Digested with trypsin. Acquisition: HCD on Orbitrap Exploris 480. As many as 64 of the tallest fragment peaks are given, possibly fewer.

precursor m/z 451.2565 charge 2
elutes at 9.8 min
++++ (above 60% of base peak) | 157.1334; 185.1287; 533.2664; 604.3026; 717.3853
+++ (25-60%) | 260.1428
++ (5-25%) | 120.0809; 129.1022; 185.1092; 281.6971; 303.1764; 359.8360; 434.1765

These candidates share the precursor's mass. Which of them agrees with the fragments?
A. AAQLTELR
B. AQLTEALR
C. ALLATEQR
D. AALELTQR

Answer: C

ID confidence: 98%
Explained peaks: 604.30 = y5+; 717.39 = y6+; 157.13 = a2+; 185.13 = b2+; 533.27 = y4+; 303.18 = y2+